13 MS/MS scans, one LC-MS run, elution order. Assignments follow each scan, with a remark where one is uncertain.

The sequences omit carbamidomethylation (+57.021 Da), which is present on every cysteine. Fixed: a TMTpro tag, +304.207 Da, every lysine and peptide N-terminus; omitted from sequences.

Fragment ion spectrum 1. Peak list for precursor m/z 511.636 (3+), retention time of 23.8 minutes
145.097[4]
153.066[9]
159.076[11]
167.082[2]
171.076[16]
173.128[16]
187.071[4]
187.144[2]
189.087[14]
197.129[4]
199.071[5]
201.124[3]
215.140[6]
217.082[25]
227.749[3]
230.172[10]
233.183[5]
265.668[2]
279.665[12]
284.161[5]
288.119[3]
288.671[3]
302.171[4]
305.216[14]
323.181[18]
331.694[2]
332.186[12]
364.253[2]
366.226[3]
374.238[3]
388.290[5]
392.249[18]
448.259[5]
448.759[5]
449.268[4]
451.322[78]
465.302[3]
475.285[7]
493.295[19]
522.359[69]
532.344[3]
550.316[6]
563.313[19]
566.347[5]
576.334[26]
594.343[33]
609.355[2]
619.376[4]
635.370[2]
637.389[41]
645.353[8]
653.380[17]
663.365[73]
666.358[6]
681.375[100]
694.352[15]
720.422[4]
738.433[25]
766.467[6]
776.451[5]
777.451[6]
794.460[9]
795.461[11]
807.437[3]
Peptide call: STTSITDAK via the M+1 peak (confident)
Ion assignments:
145.097[4] none
153.066[9] none
159.076[11] int DA-CO
167.082[2] none
171.076[16] int TS-H2O
173.128[16] int SI-CO
187.071[4] int DA
187.144[2] int IT-CO
189.087[14] int TS
197.129[4] int IT-H2O
199.071[5] int TD-H2O
201.124[3] int SI
215.140[6] int IT
217.082[25] int TD
227.749[3] none
230.172[10] none
233.183[5] none
265.668[2] none
279.665[12] none
284.161[5] int TSI-H2O
288.119[3] int TDA
288.671[3] none
302.171[4] int TSI
305.216[14] whole tag
323.181[18] none
331.694[2] none
332.186[12] none
364.253[2] a1+
366.226[3] none
374.238[3] none
388.290[5] none
392.249[18] b1+
448.259[5] none
448.759[5] none
449.268[4] none
451.322[78] y1+
465.302[3] a2+
475.285[7] b2-H2O+
493.295[19] b2+
522.359[69] y2+
532.344[3] none
550.316[6] none
563.313[19] none
566.347[5] a3+
576.334[26] b3-H2O+
594.343[33] b3+
609.355[2] none
619.376[4] y3-H2O+
635.370[2] none
637.389[41] y3+
645.353[8] none
653.380[17] a4+
663.365[73] b4-H2O+
666.358[6] none
681.375[100] b4+
694.352[15] none
720.422[4] y4-H2O+
738.433[25] y4+
766.467[6] a5+
776.451[5] b5-H2O+
777.451[6] b5-H2O+ iso1
794.460[9] b5+
795.461[11] b5+ iso1
807.437[3] none

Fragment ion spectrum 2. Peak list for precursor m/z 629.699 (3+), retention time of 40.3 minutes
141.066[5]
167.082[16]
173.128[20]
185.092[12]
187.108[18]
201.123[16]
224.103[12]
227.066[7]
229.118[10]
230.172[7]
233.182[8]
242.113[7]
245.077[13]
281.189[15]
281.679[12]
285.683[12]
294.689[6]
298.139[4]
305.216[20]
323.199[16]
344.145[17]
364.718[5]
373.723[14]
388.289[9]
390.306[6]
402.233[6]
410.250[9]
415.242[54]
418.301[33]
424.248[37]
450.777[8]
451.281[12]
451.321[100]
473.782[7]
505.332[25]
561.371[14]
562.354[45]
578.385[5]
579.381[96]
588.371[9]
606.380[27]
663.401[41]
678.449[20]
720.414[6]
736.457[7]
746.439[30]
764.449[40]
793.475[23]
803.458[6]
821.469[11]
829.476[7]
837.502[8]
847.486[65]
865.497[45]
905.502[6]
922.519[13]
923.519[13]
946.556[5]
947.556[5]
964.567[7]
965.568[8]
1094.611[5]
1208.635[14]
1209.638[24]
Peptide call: LSTGTTVEDVQK via the M+1 peak (confident)
Ion assignments:
141.066[5] none
167.082[16] none
173.128[20] int TV-CO
185.092[12] none
187.108[18] none
201.123[16] int TV
224.103[12] none
227.066[7] int ED-H2O
229.118[10] int VE
230.172[7] none
233.182[8] none
242.113[7] none
245.077[13] int ED
281.189[15] none
281.679[12] y2-NH3++
285.683[12] none
294.689[6] none
298.139[4] none
305.216[20] whole tag
323.199[16] none
344.145[17] int VED
364.718[5] none
373.723[14] none
388.289[9] none
390.306[6] a1+
402.233[6] none
410.250[9] none
415.242[54] none
418.301[33] b1+
424.248[37] none
450.777[8] none
451.281[12] none
451.321[100] y1+
473.782[7] none
505.332[25] b2+
561.371[14] y2-H2O+
562.354[45] y2-NH3+
578.385[5] a3+
579.381[96] y2+
588.371[9] b3-H2O+
606.380[27] b3+
663.401[41] b4+
678.449[20] y3+
720.414[6] none
736.457[7] a5+
746.439[30] b5-H2O+
764.449[40] b5+
793.475[23] y4+
803.458[6] none
821.469[11] none
829.476[7] none
837.502[8] a6+
847.486[65] b6-H2O+
865.497[45] b6+
905.502[6] none
922.519[13] y5+
923.519[13] y5+ iso1
946.556[5] b7-H2O+
947.556[5] b7-H2O+ iso1
964.567[7] b7+
965.568[8] b7+ iso1
1094.611[5] none
1208.635[14] b9+
1209.638[24] b9+ iso1

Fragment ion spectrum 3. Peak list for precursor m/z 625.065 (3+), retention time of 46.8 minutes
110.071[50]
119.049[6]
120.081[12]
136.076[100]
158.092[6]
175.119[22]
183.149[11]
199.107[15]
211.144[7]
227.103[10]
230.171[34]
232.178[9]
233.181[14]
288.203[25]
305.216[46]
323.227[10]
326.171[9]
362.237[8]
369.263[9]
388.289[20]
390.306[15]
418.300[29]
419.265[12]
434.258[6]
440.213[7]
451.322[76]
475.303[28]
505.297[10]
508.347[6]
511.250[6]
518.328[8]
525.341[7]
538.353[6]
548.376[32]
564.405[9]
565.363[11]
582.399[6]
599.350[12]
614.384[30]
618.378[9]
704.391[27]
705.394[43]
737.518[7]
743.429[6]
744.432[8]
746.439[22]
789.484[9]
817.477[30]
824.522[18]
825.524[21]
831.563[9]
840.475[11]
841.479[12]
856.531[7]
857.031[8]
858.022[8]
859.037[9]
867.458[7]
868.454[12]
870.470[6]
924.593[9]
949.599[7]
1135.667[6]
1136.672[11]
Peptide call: KPDVPLYK via the M+1 peak (probable)
Ion assignments:
110.071[50] none
119.049[6] none
120.081[12] none
136.076[100] Imm-Y
158.092[6] none
175.119[22] none
183.149[11] none
199.107[15] none
211.144[7] none
227.103[10] none
230.171[34] none
232.178[9] none
233.181[14] none
288.203[25] none
305.216[46] whole tag
323.227[10] none
326.171[9] none
362.237[8] none
369.263[9] b1++
388.289[20] none
390.306[15] none
418.300[29] none
419.265[12] none
434.258[6] none
440.213[7] none
451.322[76] y1+
475.303[28] b3++
505.297[10] none
508.347[6] none
511.250[6] none
518.328[8] none
525.341[7] none
538.353[6] none
548.376[32] none
564.405[9] none
565.363[11] none
582.399[6] none
599.350[12] none
614.384[30] y2+
618.378[9] none
704.391[27] none
705.394[43] none
737.518[7] b1+
743.429[6] none
744.432[8] none
746.439[22] none
789.484[9] none
817.477[30] none
824.522[18] y4+
825.524[21] y4+ iso1
831.563[9] none
840.475[11] none
841.479[12] none
856.531[7] none
857.031[8] none
858.022[8] none
859.037[9] none
867.458[7] none
868.454[12] none
870.470[6] none
924.593[9] none
949.599[7] b3+
1135.667[6] y7+
1136.672[11] y7+ iso1

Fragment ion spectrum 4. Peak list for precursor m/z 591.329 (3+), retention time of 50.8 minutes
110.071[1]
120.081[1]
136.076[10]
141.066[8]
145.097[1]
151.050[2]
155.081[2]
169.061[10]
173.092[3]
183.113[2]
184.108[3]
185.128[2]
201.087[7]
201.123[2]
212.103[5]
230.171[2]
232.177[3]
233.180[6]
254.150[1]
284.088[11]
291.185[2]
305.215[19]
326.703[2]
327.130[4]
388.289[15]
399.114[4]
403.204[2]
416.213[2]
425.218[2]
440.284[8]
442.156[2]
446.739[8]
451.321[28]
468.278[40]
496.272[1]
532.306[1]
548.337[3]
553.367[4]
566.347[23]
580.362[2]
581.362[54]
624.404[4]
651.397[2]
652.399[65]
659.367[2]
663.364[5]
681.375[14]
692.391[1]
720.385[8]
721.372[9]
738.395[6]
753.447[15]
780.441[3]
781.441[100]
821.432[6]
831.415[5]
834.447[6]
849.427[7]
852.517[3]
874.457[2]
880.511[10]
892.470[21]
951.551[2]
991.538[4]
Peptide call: YLAEVAT[Dehydrated]GDDK (probable)
Ion assignments:
110.071[1] none
120.081[1] none
136.076[10] Imm-Y
141.066[8] int T[Dehydrated]G
145.097[1] none
151.050[2] none
155.081[2] int AT[Dehydrated]
169.061[10] none
173.092[3] int AE-CO
183.113[2] none
184.108[3] none
185.128[2] int LA
201.087[7] int AE
201.123[2] none
212.103[5] int AT[Dehydrated]G
230.171[2] none
232.177[3] none
233.180[6] none
254.150[1] int VAT[Dehydrated]
284.088[11] none
291.185[2] none
305.215[19] whole tag
326.703[2] none
327.130[4] int AT[Dehydrated]GD
388.289[15] none
399.114[4] none
403.204[2] none
416.213[2] none
425.218[2] none
440.284[8] a1+
442.156[2] none
446.739[8] y6++
451.321[28] y1+
468.278[40] b1+
496.272[1] y7++
532.306[1] none
548.337[3] y2-H2O+
553.367[4] a2+
566.347[23] y2+
580.362[2] none
581.362[54] b2+
624.404[4] a3+
651.397[2] none
652.399[65] b3+
659.367[2] none
663.364[5] y3-H2O+
681.375[14] y3+
692.391[1] none
720.385[8] y4-H2O+
721.372[9] y4-NH3+
738.395[6] y4+
753.447[15] a4+
780.441[3] none
781.441[100] b4+
821.432[6] y5+
831.415[5] none
834.447[6] none
849.427[7] none
852.517[3] a5+
874.457[2] y6-H2O+
880.511[10] b5+
892.470[21] y6+
951.551[2] b6+
991.538[4] y7+

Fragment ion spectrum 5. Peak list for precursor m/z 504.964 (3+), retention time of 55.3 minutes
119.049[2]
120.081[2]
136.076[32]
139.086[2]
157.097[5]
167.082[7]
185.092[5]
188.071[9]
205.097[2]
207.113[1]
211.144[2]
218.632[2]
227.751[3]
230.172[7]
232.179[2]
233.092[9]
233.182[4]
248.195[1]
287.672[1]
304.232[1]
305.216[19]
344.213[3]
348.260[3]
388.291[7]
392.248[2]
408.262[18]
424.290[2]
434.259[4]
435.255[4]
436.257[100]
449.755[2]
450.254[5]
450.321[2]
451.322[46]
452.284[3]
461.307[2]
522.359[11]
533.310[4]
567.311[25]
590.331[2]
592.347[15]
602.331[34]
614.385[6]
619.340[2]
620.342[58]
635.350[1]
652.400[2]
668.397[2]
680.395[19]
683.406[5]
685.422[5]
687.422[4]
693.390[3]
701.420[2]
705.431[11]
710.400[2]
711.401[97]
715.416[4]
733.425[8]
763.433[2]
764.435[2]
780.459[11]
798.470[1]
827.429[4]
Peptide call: MPSLPS[Dehydrated]YK (probable)
Ion assignments:
119.049[2] none
120.081[2] none
136.076[32] Imm-Y
139.086[2] int PS[Dehydrated]-CO
157.097[5] int PS-CO
167.082[7] int PS[Dehydrated]
185.092[5] int PS
188.071[9] none
205.097[2] int S[Dehydrated]Y-CO
207.113[1] none
211.144[2] int LP
218.632[2] none
227.751[3] none
230.172[7] none
232.179[2] none
233.092[9] int S[Dehydrated]Y
233.182[4] none
248.195[1] none
287.672[1] none
304.232[1] none
305.216[19] whole tag
344.213[3] none
348.260[3] none
388.291[7] none
392.248[2] none
408.262[18] a1+
424.290[2] none
434.259[4] none
435.255[4] none
436.257[100] b1+
449.755[2] none
450.254[5] none
450.321[2] none
451.322[46] y1+
452.284[3] none
461.307[2] none
522.359[11] none
533.310[4] b2+
567.311[25] none
590.331[2] none
592.347[15] a3+
602.331[34] b3-H2O+
614.385[6] y2+
619.340[2] none
620.342[58] b3+
635.350[1] none
652.400[2] none
668.397[2] none
680.395[19] none
683.406[5] y3+
685.422[5] none
687.422[4] none
693.390[3] none
701.420[2] none
705.431[11] a4+
710.400[2] none
711.401[97] none
715.416[4] b4-H2O+
733.425[8] b4+
763.433[2] y4-NH3+
764.435[2] none
780.459[11] y4+
798.470[1] none
827.429[4] none

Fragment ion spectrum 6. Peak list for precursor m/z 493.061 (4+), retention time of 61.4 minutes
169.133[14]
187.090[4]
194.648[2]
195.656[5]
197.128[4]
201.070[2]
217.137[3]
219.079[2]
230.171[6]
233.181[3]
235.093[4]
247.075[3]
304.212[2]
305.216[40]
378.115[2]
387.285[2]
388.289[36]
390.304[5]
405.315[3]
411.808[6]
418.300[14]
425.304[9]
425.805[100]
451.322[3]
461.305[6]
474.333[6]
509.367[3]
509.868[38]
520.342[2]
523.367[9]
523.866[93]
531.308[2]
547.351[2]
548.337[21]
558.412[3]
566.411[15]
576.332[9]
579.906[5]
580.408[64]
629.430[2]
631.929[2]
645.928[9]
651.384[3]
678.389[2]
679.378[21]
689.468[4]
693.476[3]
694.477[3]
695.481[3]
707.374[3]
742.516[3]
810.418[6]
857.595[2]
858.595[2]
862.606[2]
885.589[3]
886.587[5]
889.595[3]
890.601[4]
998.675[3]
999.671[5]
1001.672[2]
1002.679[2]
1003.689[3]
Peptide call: IKPVLMMN[Ammonia-loss]K (likely)
Ion assignments:
169.133[14] int PV-CO
187.090[4] none
194.648[2] none
195.656[5] none
197.128[4] int PV
201.070[2] none
217.137[3] none
219.079[2] none
230.171[6] none
233.181[3] none
235.093[4] none
247.075[3] none
304.212[2] none
305.216[40] whole tag
378.115[2] none
387.285[2] none
388.289[36] none
390.304[5] a1+
405.315[3] none
411.808[6] none
418.300[14] b1+
425.304[9] none
425.805[100] b2++
451.322[3] y1+
461.305[6] none
474.333[6] b3++
509.367[3] none
509.868[38] none
520.342[2] none
523.367[9] none
523.866[93] b4++
531.308[2] y2-NH3+
547.351[2] none
548.337[21] y2+
558.412[3] none
566.411[15] none
576.332[9] none
579.906[5] none
580.408[64] b5++
629.430[2] int KPV
631.929[2] none
645.928[9] b6++
651.384[3] none
678.389[2] none
679.378[21] y3+
689.468[4] none
693.476[3] none
694.477[3] none
695.481[3] none
707.374[3] none
742.516[3] int KPVL
810.418[6] y4+
857.595[2] none
858.595[2] none
862.606[2] none
885.589[3] none
886.587[5] none
889.595[3] none
890.601[4] none
998.675[3] none
999.671[5] none
1001.672[2] none
1002.679[2] none
1003.689[3] none

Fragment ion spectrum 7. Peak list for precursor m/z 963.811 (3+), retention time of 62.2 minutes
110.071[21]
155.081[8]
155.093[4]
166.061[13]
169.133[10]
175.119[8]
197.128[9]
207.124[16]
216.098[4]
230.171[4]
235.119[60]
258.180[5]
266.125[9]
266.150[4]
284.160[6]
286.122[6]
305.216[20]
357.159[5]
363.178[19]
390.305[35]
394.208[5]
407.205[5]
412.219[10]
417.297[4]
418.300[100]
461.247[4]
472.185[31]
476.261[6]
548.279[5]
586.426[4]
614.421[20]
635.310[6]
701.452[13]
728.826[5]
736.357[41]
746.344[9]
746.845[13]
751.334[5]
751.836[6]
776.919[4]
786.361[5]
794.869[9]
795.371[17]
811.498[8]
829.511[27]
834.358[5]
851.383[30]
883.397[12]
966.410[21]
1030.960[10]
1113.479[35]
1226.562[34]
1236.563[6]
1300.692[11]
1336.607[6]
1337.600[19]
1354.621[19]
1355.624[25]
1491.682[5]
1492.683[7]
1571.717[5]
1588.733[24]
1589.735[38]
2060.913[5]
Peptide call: IPVSQPGMADPHQLFDDTSSAQSR via the M+1 peak (probable)
Ion assignments:
110.071[21] Imm-H
155.081[8] int PG
155.093[4] none
166.061[13] none
169.133[10] int PV-CO
175.119[8] y1+
197.128[9] int PV
207.124[16] int PH-CO
216.098[4] int SQ
230.171[4] none
235.119[60] int PH
258.180[5] none
266.125[9] int HQ
266.150[4] int PVS-H2O
284.160[6] int PVS
286.122[6] int PGM
305.216[20] whole tag
357.159[5] int PGMA
363.178[19] int PHQ
390.305[35] a1+
394.208[5] none
407.205[5] none
412.219[10] int PVSQ
417.297[4] none
418.300[100] b1+
461.247[4] y4+
472.185[31] int PGMAD
476.261[6] int PHQL
548.279[5] y5+
586.426[4] a3+
614.421[20] b3+
635.310[6] y6+
701.452[13] b4+
728.826[5] none
736.357[41] y7+
746.344[9] y13++
746.845[13] y13++ iso1
751.334[5] none
751.836[6] none
776.919[4] none
786.361[5] y14-NH3++
794.869[9] y14++
795.371[17] y14++ iso1
811.498[8] b5-H2O+
829.511[27] b5+
834.358[5] y8-NH3+
851.383[30] y8+
883.397[12] none
966.410[21] y9+
1030.960[10] none
1113.479[35] y10+
1226.562[34] y11+
1236.563[6] none
1300.692[11] b10+
1336.607[6] y12-H2O+
1337.600[19] y12-NH3+
1354.621[19] y12+
1355.624[25] y12+ iso1
1491.682[5] y13+
1492.683[7] y13+ iso1
1571.717[5] y14-NH3+
1588.733[24] y14+
1589.735[38] y14+ iso1
2060.913[5] none

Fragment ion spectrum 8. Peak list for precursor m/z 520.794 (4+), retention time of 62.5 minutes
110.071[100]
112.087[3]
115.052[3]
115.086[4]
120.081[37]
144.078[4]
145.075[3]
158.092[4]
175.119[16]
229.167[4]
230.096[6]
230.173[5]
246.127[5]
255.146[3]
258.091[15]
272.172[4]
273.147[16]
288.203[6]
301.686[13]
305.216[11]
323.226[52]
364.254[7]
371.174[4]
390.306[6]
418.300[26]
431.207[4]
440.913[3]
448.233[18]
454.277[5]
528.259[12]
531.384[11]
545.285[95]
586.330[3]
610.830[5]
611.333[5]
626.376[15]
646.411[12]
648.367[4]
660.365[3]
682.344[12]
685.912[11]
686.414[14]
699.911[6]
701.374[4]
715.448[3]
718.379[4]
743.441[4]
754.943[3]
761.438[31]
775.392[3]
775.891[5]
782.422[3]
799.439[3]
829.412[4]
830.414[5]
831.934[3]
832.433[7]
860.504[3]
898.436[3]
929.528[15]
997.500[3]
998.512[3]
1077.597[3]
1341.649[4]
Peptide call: no confident match

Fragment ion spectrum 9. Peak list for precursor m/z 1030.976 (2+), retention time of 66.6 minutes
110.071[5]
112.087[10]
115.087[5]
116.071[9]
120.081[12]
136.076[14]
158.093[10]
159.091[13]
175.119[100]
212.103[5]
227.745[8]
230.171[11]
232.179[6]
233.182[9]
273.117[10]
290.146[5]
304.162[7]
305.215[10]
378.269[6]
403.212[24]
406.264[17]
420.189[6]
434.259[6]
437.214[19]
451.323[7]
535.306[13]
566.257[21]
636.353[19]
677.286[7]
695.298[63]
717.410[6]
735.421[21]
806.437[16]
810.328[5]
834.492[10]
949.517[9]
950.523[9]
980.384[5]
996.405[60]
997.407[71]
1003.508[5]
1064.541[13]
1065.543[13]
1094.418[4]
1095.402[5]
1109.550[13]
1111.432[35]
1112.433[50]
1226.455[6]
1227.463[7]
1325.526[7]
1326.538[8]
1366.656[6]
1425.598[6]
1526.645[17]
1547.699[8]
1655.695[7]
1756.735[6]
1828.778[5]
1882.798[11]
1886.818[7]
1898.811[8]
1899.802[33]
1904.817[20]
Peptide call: TETVVDDWDEEFDR via the M+1 peak (confident)
Ion assignments:
110.071[5] none
112.087[10] Imm-R-NH3
115.087[5] none
116.071[9] none
120.081[12] Imm-F
136.076[14] none
158.093[10] y1-NH3+
159.091[13] Imm-W
175.119[100] y1+
212.103[5] none
227.745[8] none
230.171[11] none
232.179[6] none
233.182[9] none
273.117[10] y2-NH3+
290.146[5] y2+
304.162[7] none
305.215[10] whole tag
378.269[6] a1+
403.212[24] none
406.264[17] b1+
420.189[6] y3-NH3+
434.259[6] none
437.214[19] y3+
451.323[7] none
535.306[13] b2+
566.257[21] y4+
636.353[19] b3+
677.286[7] y5-H2O+
695.298[63] y5+
717.410[6] b4-H2O+
735.421[21] b4+
806.437[16] none
810.328[5] y6+
834.492[10] b5+
949.517[9] b6+
950.523[9] b6+ iso1
980.384[5] none
996.405[60] y7+
997.407[71] y7+ iso1
1003.508[5] none
1064.541[13] b7+
1065.543[13] b7+ iso1
1094.418[4] none
1095.402[5] none
1109.550[13] none
1111.432[35] y8+
1112.433[50] y8+ iso1
1226.455[6] y9+
1227.463[7] y9+ iso1
1325.526[7] y10+
1326.538[8] y10+ iso1
1366.656[6] none
1425.598[6] none
1526.645[17] none
1547.699[8] none
1655.695[7] none
1756.735[6] none
1828.778[5] none
1882.798[11] none
1886.818[7] none
1898.811[8] none
1899.802[33] none
1904.817[20] none

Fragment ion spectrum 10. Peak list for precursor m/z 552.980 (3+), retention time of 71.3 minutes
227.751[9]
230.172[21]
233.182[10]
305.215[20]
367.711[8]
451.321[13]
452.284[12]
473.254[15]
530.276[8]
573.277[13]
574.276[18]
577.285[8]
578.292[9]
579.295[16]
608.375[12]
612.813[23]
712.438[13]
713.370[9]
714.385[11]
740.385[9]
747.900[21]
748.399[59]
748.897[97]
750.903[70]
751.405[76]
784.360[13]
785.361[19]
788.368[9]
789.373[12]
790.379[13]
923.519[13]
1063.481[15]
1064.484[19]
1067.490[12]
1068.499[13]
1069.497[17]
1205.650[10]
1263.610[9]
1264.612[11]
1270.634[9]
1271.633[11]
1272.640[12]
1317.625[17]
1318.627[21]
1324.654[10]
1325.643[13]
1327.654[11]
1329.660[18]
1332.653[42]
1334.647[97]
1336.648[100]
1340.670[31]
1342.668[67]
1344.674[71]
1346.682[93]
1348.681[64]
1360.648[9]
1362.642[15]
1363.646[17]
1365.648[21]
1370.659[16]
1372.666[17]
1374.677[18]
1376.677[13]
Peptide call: FGVLSDNFK, carrying a sodium ion in place of a proton (+21.982 Da) at an undetermined site (unlikely)
Ion assignments:
227.751[9] none
230.172[21] none
233.182[10] none
305.215[20] whole tag
367.711[8] none
451.321[13] y1+
452.284[12] b1+
473.254[15] none
530.276[8] none
573.277[13] none
574.276[18] none
577.285[8] none
578.292[9] none
579.295[16] none
608.375[12] b3+
612.813[23] none
712.438[13] y3+
713.370[9] none
714.385[11] none
740.385[9] none
747.900[21] none
748.399[59] none
748.897[97] none
750.903[70] none
751.405[76] none
784.360[13] none
785.361[19] none
788.368[9] none
789.373[12] none
790.379[13] none
923.519[13] none
1063.481[15] none
1064.484[19] none
1067.490[12] none
1068.499[13] none
1069.497[17] none
1205.650[10] y8+
1263.610[9] none
1264.612[11] none
1270.634[9] none
1271.633[11] none
1272.640[12] none
1317.625[17] none
1318.627[21] none
1324.654[10] none
1325.643[13] none
1327.654[11] none
1329.660[18] none
1332.653[42] none
1334.647[97] none
1336.648[100] none
1340.670[31] none
1342.668[67] none
1344.674[71] none
1346.682[93] none
1348.681[64] none
1360.648[9] none
1362.642[15] none
1363.646[17] none
1365.648[21] none
1370.659[16] none
1372.666[17] none
1374.677[18] none
1376.677[13] none

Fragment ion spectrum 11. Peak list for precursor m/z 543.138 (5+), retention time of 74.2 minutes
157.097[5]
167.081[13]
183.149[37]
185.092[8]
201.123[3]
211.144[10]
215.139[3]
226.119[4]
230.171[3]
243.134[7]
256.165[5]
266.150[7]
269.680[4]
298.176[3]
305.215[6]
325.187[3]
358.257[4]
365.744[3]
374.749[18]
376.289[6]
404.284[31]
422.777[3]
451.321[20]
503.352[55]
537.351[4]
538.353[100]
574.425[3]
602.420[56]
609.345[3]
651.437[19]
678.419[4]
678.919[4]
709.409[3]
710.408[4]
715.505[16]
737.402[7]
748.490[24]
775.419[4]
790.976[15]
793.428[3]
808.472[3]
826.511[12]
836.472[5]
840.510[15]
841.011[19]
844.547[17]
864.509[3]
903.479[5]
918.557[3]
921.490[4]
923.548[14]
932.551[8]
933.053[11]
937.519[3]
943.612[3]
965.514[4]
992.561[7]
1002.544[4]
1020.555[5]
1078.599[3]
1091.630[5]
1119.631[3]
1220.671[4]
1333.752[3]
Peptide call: VVVLEVQQRPQVPSVPISK via the M+1 peak (confident)
Ion assignments:
157.097[5] int PS-CO
167.081[13] int PS-H2O
183.149[37] int PI-CO
185.092[8] int PS
201.123[3] int IS
211.144[10] int PI
215.139[3] int LE-CO
226.119[4] int PQ
230.171[3] none
243.134[7] int LE
256.165[5] none
266.150[7] none
269.680[4] y2++
298.176[3] int PIS
305.215[6] whole tag
325.187[3] int PQV
358.257[4] none
365.744[3] y4-H2O++
374.749[18] y4++
376.289[6] a1+
404.284[31] b1+
422.777[3] none
451.321[20] y1+
503.352[55] b2+
537.351[4] none
538.353[100] y2+
574.425[3] a3+
602.420[56] b3+
609.345[3] none
651.437[19] y3+
678.419[4] b9++
678.919[4] b9++ iso1
709.409[3] none
710.408[4] none
715.505[16] b4+
737.402[7] none
748.490[24] y4+
775.419[4] none
790.976[15] b11++
793.428[3] none
808.472[3] none
826.511[12] none
836.472[5] none
840.510[15] b12++
841.011[19] b12++ iso1
844.547[17] b5+
864.509[3] none
903.479[5] none
918.557[3] none
921.490[4] none
923.548[14] b14-H2O++
932.551[8] b14++
933.053[11] b14++ iso1
937.519[3] none
943.612[3] b6+
965.514[4] none
992.561[7] none
1002.544[4] none
1020.555[5] none
1078.599[3] none
1091.630[5] none
1119.631[3] none
1220.671[4] none
1333.752[3] none

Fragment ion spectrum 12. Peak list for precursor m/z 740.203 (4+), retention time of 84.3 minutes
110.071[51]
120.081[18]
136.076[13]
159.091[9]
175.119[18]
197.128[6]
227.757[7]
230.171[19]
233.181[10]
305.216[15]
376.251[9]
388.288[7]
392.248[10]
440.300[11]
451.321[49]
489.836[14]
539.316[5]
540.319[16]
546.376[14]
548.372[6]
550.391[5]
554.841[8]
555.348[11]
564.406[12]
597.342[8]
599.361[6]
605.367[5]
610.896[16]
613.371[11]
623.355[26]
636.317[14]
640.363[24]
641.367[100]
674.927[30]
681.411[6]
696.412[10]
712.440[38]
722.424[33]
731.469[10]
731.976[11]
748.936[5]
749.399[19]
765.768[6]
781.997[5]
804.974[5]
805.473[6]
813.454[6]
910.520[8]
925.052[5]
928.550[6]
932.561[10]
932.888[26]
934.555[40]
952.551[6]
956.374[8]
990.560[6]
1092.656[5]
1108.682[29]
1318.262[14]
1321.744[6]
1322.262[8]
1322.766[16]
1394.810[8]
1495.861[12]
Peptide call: AAKVLEQLTGQTPVFSKAR via the M+1 peak (confident)
Ion assignments:
110.071[51] none
120.081[18] Imm-F
136.076[13] none
159.091[9] none
175.119[18] y1+
197.128[6] none
227.757[7] none
230.171[19] none
233.181[10] none
305.216[15] whole tag
376.251[9] b1+
388.288[7] none
392.248[10] none
440.300[11] b3++
451.321[49] none
489.836[14] b4++
539.316[5] none
540.319[16] none
546.376[14] b5++
548.372[6] none
550.391[5] none
554.841[8] y7++
555.348[11] y7++ iso1
564.406[12] none
597.342[8] none
599.361[6] none
605.367[5] y8++
610.896[16] b6++
613.371[11] none
623.355[26] none
636.317[14] none
640.363[24] none
641.367[100] none
674.927[30] b7++
681.411[6] none
696.412[10] none
712.440[38] none
722.424[33] none
731.469[10] b8++
731.976[11] b8++ iso1
748.936[5] none
749.399[19] none
765.768[6] none
781.997[5] b9++
804.974[5] y12++
805.473[6] y12++ iso1
813.454[6] none
910.520[8] none
925.052[5] b12++
928.550[6] none
932.561[10] none
932.888[26] none
934.555[40] none
952.551[6] none
956.374[8] none
990.560[6] none
1092.656[5] none
1108.682[29] y7+
1318.262[14] none
1321.744[6] none
1322.262[8] none
1322.766[16] none
1394.810[8] y10+
1495.861[12] y11+

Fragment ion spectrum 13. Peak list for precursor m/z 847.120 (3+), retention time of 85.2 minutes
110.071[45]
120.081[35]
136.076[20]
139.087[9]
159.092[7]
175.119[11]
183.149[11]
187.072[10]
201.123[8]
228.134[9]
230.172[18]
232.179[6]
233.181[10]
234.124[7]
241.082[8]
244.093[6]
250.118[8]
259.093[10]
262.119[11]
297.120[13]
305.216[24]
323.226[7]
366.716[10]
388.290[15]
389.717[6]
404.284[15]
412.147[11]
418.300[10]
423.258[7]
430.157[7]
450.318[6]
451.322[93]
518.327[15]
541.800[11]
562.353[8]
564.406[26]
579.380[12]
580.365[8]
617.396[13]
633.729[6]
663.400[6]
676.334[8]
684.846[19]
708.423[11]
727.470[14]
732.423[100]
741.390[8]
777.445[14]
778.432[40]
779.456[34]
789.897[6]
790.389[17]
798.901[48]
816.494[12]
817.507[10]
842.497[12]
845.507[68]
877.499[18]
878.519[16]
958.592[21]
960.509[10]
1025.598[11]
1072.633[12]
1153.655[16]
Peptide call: VNVDIINFGEEEVNT[Dehydrated]EK (probable)
Ion assignments:
110.071[45] none
120.081[35] Imm-F
136.076[20] none
139.087[9] none
159.092[7] none
175.119[11] none
183.149[11] none
187.072[10] none
201.123[8] none
228.134[9] none
230.172[18] none
232.179[6] none
233.181[10] none
234.124[7] none
241.082[8] none
244.093[6] none
250.118[8] none
259.093[10] none
262.119[11] none
297.120[13] none
305.216[24] whole tag
323.226[7] none
366.716[10] none
388.290[15] none
389.717[6] none
404.284[15] b1+
412.147[11] none
418.300[10] none
423.258[7] none
430.157[7] none
450.318[6] none
451.322[93] y1+
518.327[15] b2+
541.800[11] none
562.353[8] y2-H2O+
564.406[26] none
579.380[12] none
580.365[8] y2+
617.396[13] b3+
633.729[6] none
663.400[6] y3+
676.334[8] none
684.846[19] none
708.423[11] none
727.470[14] none
732.423[100] b4+
741.390[8] none
777.445[14] y4+
778.432[40] none
779.456[34] none
789.897[6] none
790.389[17] none
798.901[48] none
816.494[12] none
817.507[10] a5+
842.497[12] none
845.507[68] b5+
877.499[18] none
878.519[16] none
958.592[21] b6+
960.509[10] none
1025.598[11] none
1072.633[12] b7+
1153.655[16] none

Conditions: Organism of origin: Homo sapiens. Sample details: material: cells. Protein cleavage by trypsin. Note that fragmentation was by HCD.